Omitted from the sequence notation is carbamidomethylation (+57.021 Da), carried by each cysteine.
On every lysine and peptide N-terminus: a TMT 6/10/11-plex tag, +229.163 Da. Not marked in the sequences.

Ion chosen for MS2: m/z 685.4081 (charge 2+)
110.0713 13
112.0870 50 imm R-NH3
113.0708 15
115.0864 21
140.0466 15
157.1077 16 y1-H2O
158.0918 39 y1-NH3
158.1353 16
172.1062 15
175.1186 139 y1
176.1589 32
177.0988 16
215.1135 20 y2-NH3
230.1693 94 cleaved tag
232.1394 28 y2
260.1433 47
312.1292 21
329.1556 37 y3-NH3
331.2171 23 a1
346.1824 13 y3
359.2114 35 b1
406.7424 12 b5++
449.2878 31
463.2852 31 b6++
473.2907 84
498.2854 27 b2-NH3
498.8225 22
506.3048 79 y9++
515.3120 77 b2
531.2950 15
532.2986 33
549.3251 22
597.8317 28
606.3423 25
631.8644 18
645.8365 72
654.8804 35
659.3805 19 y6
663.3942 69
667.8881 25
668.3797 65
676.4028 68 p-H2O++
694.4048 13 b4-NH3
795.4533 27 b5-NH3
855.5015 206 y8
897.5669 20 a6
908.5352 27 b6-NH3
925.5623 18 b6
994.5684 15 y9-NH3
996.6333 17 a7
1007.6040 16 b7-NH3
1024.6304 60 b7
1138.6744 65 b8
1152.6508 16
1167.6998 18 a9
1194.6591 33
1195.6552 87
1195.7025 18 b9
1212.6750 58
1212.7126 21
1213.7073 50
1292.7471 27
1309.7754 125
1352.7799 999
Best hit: ERPVTIVNGR - 0.99
Elemental formula: C56[13C]4H105N18[15N]O17; Precursor mass error: -1.7 ppm; Intensity explained: 38%; Cleavages seen: 8 of 9; Neutral mass: 1368.802 Da

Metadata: Origin (species): Nematostella vectensis. The study defines the extracellular matrix proteome (matrisome) of the sea anemone Nematostella vectensis and how it changes across life stages. Decellularized mesoglea from planula larvae (3 dpf), primary polyps (10 dpf) and adults was analysed in biological triplicates by TMT9plex quantitative proteomics with high pH fractionation. Sample conditions: material: decellularized mesoglea (extracellular matrix). Enzymatic digestion was performed using trypsin. Mass spectrometer used: Q Exactive.